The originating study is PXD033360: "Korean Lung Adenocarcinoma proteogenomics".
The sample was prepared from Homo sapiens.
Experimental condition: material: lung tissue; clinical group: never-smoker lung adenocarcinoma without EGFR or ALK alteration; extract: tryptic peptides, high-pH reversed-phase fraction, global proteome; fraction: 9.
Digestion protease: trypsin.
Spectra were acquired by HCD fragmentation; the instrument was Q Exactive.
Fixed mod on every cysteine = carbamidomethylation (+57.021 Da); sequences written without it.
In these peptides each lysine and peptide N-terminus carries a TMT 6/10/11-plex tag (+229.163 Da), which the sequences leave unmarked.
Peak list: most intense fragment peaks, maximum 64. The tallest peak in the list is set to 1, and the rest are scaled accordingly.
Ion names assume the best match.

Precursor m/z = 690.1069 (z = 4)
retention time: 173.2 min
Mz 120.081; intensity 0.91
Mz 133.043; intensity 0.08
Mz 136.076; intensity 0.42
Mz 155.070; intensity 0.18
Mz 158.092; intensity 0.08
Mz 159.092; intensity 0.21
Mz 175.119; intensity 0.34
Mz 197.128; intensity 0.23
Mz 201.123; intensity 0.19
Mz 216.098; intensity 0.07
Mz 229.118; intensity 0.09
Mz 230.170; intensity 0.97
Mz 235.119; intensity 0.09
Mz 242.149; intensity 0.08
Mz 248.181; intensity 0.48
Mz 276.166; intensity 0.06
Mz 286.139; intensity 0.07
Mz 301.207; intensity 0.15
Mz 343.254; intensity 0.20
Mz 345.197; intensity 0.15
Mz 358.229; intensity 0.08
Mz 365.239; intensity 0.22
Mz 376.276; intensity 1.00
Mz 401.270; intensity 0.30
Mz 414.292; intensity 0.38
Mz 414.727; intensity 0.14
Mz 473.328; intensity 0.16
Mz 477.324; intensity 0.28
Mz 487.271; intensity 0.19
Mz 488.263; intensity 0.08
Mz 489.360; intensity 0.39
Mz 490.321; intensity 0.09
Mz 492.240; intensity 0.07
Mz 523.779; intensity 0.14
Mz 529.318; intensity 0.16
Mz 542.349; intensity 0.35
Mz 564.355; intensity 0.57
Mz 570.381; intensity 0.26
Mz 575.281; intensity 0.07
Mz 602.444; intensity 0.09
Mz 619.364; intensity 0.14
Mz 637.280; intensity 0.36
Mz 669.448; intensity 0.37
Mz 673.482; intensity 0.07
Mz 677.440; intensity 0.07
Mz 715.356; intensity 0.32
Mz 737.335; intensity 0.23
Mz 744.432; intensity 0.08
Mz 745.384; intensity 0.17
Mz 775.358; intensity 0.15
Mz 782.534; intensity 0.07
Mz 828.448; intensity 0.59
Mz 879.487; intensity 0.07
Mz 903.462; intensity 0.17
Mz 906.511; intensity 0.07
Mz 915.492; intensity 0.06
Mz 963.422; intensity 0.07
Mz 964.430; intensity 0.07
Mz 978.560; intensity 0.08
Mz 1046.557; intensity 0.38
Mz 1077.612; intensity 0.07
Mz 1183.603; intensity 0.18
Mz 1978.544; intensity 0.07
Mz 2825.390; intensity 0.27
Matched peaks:
120.081 immonium F
133.043 immonium C(cam)
230.170 cleaved tag
358.229 b1
376.276 y1
477.324 y2
487.271 b2
564.355 y3
677.440 y4
828.448 b5
1046.557 b7
Top hit: QEPMLFALAICSQCSDISTK
Probability correct: 99%
PTMs: only the fixed ones | Chemical formula: C113[13C]8H199N27[15N]2O37S3 | Calculated mass: 2756.3953 Da | Precursor mass error: +1.2 ppm | Matched intensity: 36% | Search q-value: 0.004 | Taxon: Homo sapiens | Precursor neutral mass: 2756.398 Da